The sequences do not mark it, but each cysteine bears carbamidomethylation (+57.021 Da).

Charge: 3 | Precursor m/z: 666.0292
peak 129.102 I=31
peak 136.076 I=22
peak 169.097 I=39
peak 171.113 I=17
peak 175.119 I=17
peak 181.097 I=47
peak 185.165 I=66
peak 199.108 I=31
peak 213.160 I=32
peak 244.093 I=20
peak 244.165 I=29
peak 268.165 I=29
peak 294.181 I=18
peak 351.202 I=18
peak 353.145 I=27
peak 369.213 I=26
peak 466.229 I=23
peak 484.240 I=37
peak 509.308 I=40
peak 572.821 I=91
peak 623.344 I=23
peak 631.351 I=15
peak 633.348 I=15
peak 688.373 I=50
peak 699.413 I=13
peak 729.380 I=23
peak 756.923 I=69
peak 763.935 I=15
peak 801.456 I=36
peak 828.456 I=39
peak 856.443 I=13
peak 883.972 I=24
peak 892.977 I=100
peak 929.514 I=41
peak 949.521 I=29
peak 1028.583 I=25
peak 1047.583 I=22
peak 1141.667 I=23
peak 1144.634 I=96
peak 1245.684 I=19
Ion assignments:
244.165 y2
509.308 y5
1047.583 y10
1144.634 y11
572.821 y11++
1245.684 y12
623.344 y12++
756.923 y15++
484.240 b5
129.102 y1-H2O
353.145 b4-H2O
466.229 b5-H2O
268.165 internal PAV
369.213 internal PAVT
Best candidate: GDPTLPAVTPPSPKEPPAPK [90%]
Modifications: none | Formula: C91H146N22O28 | Precursor error: -1.0 ppm | Intensity explained: 42% | Bond coverage: 6 of 19 | Source protein: Nascent polypeptide-associated complex subunit alpha, muscle-specific form (NACA, E9PAV3) | Position in protein: 1463-1482 | Species: Homo sapiens | Observed mass: 1995.066 Da | Order not fixed by the main ion series: G1-L5, P6-V8, P11-E15, P16-A18, P19-K20

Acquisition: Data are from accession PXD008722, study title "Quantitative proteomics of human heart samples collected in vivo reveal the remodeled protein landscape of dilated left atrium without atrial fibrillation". Origin (species): Homo sapiens. The sample: material: right atrium biopsy; clinical group: mitral valve regurgitation; fraction: 8. Peptides were generated by digestion with trypsin. Acquisition details: instrument Q Exactive, fragmentation HCD.